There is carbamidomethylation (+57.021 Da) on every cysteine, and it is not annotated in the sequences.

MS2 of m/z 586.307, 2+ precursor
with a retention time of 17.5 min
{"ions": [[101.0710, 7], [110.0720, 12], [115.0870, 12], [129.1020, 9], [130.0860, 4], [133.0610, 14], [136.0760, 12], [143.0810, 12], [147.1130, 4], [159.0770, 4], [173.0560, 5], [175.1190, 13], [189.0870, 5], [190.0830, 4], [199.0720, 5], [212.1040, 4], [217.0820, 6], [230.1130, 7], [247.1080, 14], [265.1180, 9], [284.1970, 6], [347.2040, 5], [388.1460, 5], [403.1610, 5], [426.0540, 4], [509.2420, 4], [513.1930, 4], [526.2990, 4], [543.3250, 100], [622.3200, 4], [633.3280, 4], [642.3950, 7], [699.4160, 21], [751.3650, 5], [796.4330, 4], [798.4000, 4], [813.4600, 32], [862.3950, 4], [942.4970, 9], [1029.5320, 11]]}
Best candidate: AASENGVPVTAR
Probability correct: 0.99
Mods: none | Monoisotopic mass: 1170.5993 Da | Bonds covered: 8 of 11 | From protein: Uncharacterized FAD-linked oxidoreductase Rv2280 (Rv2280, P9WIT1) | Order not shown by the fragments: P8-V9, T10-A11
Identified fragments: 115.0870 -> a(2) | 143.0810 -> b(2) | 159.0770 -> AS internal | 175.1190 -> y(1) | 189.0870 -> SE-CO internal | 199.0720 -> SE-H2O internal | 212.1040 -> b(3)-H2O | 217.0820 -> SE internal | 230.1130 -> b(3) | 347.2040 -> y(3) | 388.1460 -> SENG internal | 513.1930 -> b(6)-NH3 | 526.2990 -> y(5)-NH3 | 543.3250 -> y(5) | 642.3950 -> y(6) | 699.4160 -> y(7) | 796.4330 -> y(8)-NH3 | 813.4600 -> y(8) | 942.4970 -> y(9) | 1029.5320 -> y(10)

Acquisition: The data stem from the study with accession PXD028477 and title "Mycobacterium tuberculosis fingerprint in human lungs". Organisms in this study: Homo sapiens and Mycobacterium tuberculosis H37Rv. Sample conditions: material: exhaled breath condensate; extract: total protein, trypsin digest. Protein digestion was performed with trypsin. What were the spectra measured on? Q Exactive HF-X.